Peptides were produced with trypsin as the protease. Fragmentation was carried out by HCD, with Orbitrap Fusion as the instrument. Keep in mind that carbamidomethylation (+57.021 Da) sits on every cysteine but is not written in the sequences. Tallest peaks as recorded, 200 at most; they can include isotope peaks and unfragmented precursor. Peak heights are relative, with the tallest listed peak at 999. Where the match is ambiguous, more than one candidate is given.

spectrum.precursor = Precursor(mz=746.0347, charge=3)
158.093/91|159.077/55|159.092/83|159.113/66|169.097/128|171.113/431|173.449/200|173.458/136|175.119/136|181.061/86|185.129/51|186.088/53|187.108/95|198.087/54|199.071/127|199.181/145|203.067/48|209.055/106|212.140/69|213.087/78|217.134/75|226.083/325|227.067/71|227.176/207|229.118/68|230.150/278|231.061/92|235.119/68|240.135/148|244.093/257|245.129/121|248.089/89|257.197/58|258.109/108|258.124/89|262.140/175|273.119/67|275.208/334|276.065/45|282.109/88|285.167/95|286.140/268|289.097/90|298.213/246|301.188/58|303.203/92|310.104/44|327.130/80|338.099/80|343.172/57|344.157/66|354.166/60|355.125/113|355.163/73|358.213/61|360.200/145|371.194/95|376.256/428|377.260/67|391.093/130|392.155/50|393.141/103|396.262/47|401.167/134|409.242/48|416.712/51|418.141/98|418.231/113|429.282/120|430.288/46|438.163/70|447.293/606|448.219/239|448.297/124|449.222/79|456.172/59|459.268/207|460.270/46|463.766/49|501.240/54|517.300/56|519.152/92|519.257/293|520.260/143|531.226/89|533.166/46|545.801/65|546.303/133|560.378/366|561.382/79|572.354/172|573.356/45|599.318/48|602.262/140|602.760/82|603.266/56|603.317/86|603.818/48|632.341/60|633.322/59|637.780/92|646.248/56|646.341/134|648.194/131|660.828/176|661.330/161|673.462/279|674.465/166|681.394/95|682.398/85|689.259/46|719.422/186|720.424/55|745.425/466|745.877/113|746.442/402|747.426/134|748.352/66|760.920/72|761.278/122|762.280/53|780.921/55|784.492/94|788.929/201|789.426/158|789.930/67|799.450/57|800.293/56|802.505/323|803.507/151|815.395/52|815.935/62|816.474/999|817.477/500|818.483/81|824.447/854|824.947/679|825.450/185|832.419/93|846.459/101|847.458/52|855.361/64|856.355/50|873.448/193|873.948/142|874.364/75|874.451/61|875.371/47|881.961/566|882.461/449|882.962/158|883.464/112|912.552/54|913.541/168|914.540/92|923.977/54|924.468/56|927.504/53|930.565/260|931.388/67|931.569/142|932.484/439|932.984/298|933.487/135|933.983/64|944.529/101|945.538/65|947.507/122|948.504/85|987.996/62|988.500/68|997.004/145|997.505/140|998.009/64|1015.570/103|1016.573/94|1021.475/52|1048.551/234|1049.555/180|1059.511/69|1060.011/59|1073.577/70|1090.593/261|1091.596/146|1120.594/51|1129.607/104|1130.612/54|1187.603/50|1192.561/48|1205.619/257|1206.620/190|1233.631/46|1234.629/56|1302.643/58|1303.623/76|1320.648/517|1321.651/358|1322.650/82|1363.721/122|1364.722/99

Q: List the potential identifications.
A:
1) ENETN(deam)AGRPHNAQPFLVGGAR 0.99

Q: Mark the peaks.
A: y1 175.12, y4 360.20, y5 459.27, y6 572.35, y7 719.42, y8 816.47, y9 944.53, y10 1015.57, y11 1129.61, y13 1363.72, y15 2+ 788.93, y16 2+ 824.45, y17 2+ 881.96, y18 2+ 932.48, y19 2+ 997.00, b2 244.09, y1-NH3 158.09, y3-H2O 285.17, y4-NH3 343.17, y8-NH3 799.45, y9-NH3 927.50, y16-NH3 2+ 815.94, y17-NH3 2+ 873.45, y18-NH3 2+ 923.98, y19-H2O 2+ 988.00, b2-H2O 226.08, b2-NH3 227.07, b3-H2O 355.13, b4-H2O 456.17, b8-H2O 855.36, b11-H2O 2+ 602.26, b12-H2O 2+ 637.78, internal GGA 186.09, internal PFL 358.21, y5 M+1 460.27, y6 M+1 573.36, b11-H2O 2+ M+1 602.76, b11-H2O 2+ M+2 603.27, y7 M+1 720.42, y15 2+ M+1 789.43, y15 2+ M+2 789.93, y8 M+1 817.48, y8 M+2 818.48, y16 2+ M+1 824.95, y16 2+ M+2 825.45, y17-NH3 2+ M+1 873.95, y17-NH3 2+ M+2 874.45, y17 2+ M+1 882.46, y17 2+ M+2 882.96, y17 2+ M+3 883.46, y18 2+ M+1 932.98, y18 2+ M+2 933.49, y18 2+ M+3 933.98, y9 M+1 945.54, y19-H2O 2+ M+1 988.50, y19 2+ M+1 997.51, y19 2+ M+2 998.01, y10 M+1 1016.57, y11 M+1 1130.61, y13 M+1 1364.72

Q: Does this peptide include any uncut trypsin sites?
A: No site was missed.

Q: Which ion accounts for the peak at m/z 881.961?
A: The signal at m/z 881.961 corresponds to y17 2+, namely the last 17 residues (NAGRPHNAQPFLVGGAR), charge 2+.